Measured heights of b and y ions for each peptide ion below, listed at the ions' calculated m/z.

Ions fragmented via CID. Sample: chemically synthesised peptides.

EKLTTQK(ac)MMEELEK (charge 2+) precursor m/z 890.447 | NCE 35
[
(258.145 4.0%) = b2+
(276.155 3.0%) = y2+
(371.229 14.0%) = b3+
(389.239 12.0%) = y3+
(436.248 6.0%) = b7++
(455.206 4.0%) = y7++
(472.277 9.0%) = b4+
(501.768 11.0%) = b8++
(518.282 16.0%) = y4+
(567.288 1.0%) = b9++
(573.324 11.0%) = b5+
(604.289 4.0%) = y9++
(631.810 10.0%) = b10++
(647.325 22.0%) = y5+
(654.812 3.0%) = y10++
(696.331 6.0%) = b11++
(701.383 10.0%) = b6+
(705.336 4.0%) = y11++
(752.873 4.0%) = b12++
(761.878 13.0%) = y12++
(778.365 23.0%) = y6+
(817.394 13.0%) = b13++
(825.926 100.0%) = y13++
(871.488 37.0%) = b7+
(909.406 35.0%) = y7+
(1002.529 8.0%) = b8+
(1079.511 30.0%) = y8+
(1133.569 7.0%) = b9+
(1207.570 21.0%) = y9+
(1262.612 15.0%) = b10+
(1308.617 34.0%) = y10+
(1391.655 13.0%) = b11+
(1409.665 67.0%) = y11+
(1504.739 12.0%) = b12+
(1522.749 31.0%) = y12+
(1633.781 11.0%) = b13+
]

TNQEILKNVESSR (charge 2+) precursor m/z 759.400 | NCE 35
[
(262.151 8.0%) = y2+
(349.183 37.0%) = y3+
(410.220 1.0%) = y7++
(414.235 2.0%) = b7++
(466.762 4.0%) = y8++
(471.256 9.0%) = b8++
(473.199 5.0%) = b4+
(478.226 45.0%) = y4+
(520.790 3.0%) = b9++
(577.294 21.0%) = y5+
(585.312 22.0%) = b10++
(586.283 4.0%) = b5+
(587.825 5.0%) = y10++
(628.828 2.0%) = b11++
(651.854 4.0%) = y11++
(672.344 2.0%) = b12++
(691.337 100.0%) = y6+
(699.367 6.0%) = b6+
(708.876 3.0%) = y12++
(819.432 2.0%) = y7+
(827.462 37.0%) = b7+
(932.516 2.0%) = y8+
(941.505 9.0%) = b8+
(1040.573 22.0%) = b9+
(1045.600 1.0%) = y9+
(1169.616 24.0%) = b10+
(1256.648 7.0%) = b11+
(1343.680 7.0%) = b12+
]

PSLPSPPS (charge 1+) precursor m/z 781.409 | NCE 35
[
(298.176 2.0%) = b3+
(300.155 100.0%) = y3+
(387.187 3.0%) = y4+
(395.229 4.0%) = b4+
(482.261 21.0%) = b5+
(484.240 75.0%) = y5+
(579.314 7.0%) = b6+
(597.324 24.0%) = y6+
(676.366 12.0%) = b7+
]

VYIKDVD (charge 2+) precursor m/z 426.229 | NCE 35
[
(134.045 2.0%) = y1+
(263.139 40.0%) = b2+
(359.710 3.0%) = b6++
(376.223 5.0%) = b3+
(476.235 11.0%) = y4+
(589.319 100.0%) = y5+
(619.345 1.0%) = b5+
(718.413 10.0%) = b6+
(752.383 10.0%) = y6+
]

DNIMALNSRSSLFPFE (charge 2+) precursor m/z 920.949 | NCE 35
[
(295.129 5.1%) = y2+
(343.161 1.0%) = b3+
(392.182 69.7%) = y3+
(474.202 1.0%) = b4+
(539.250 55.6%) = y4+
(545.239 2.0%) = b5+
(651.827 1.0%) = b12++
(652.334 3.0%) = y5+
(658.323 3.0%) = b6+
(725.361 5.1%) = b13++
(739.366 3.0%) = y6+
(772.366 3.0%) = b7+
(773.888 9.1%) = b14++
(806.414 2.0%) = y14++
(826.398 4.0%) = y7+
(847.422 23.2%) = b15++
(859.398 4.0%) = b8+
(863.435 4.0%) = y15++
(982.499 3.0%) = y8+
(1015.499 6.1%) = b9+
(1069.531 5.1%) = y9+
(1102.531 4.0%) = b10+
(1183.574 6.1%) = y10+
(1189.563 6.1%) = b11+
(1296.658 4.0%) = y11+
(1302.647 60.6%) = b12+
(1367.695 3.0%) = y12+
(1449.715 100.0%) = b13+
(1498.736 2.0%) = y13+
]